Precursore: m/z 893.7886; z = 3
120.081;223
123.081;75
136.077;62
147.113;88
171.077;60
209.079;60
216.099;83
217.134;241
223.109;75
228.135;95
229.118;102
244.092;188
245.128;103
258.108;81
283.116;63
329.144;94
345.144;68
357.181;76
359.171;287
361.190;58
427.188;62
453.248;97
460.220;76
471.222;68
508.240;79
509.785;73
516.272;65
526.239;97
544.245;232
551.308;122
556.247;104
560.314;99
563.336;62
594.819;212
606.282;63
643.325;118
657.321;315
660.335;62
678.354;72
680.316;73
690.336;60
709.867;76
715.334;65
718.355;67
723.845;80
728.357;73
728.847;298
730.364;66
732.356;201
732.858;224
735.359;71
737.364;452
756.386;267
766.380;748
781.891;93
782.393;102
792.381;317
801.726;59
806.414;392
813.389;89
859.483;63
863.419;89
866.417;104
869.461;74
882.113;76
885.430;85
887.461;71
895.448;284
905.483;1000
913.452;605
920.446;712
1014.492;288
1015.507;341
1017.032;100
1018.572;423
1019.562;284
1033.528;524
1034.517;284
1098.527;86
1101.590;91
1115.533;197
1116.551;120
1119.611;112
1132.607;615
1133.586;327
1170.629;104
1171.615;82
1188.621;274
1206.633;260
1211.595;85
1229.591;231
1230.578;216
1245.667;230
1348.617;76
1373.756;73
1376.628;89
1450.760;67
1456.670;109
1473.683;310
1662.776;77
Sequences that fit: {"AQIHLDQVITSPFNTTFPLDYMK": "99%"}
Molecular formula: C123H187N29O36S
Monoisotopic mass: 2678.3414 Da
Share of listed intensity explained: 52%
Bond coverage: 14 of 22
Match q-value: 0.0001
Neutral mass: 2678.344 Da
Ions assigned: y1 at 147.113; y4 at 556.247; y6 at 766.380; y7 at 913.452; y8 at 1014.492; y9 at 1115.533; y10 at 1229.591; y12 at 1473.683; y12++ at 737.364; b5 at 563.336; b6 at 678.354; b7 at 806.414; b8 at 905.483; b8++ at 453.248; b9 at 1018.572; b9++ at 509.785; b10 at 1119.611; b10++ at 560.314; b11 at 1206.633; b13 at 1450.760; y7-H2O at 895.448; y9-NH3 at 1098.527; y10-H2O at 1211.595; y10-H2O++ at 606.282; y11-NH3++ at 680.316; y12-NH3 at 1456.670; y12-H2O++ at 728.357; y12-NH3++ at 728.847; b6-H2O at 660.335; b8-H2O at 887.461; b10-H2O at 1101.590; b10-H2O++ at 551.308; b11-H2O at 1188.621; b11-H2O++ at 594.819; internal NT at 216.099; internal PF-CO at 217.134; internal QV at 228.135; internal LD at 229.118; internal DQ at 244.092; internal PF at 245.128; internal PFN at 359.171; internal PFNT at 460.220; imm F at 120.081; imm Y at 136.077

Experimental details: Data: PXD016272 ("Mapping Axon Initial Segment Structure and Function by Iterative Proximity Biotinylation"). The sample derives from Rattus norvegicus. Recorded for this sample: strain: Sprague-Dawley; material: primary hippocampal neurons; extract: streptavidin pull-down of biotinylated proteins. The digestion used trypsin. Precursors were fragmented using HCD.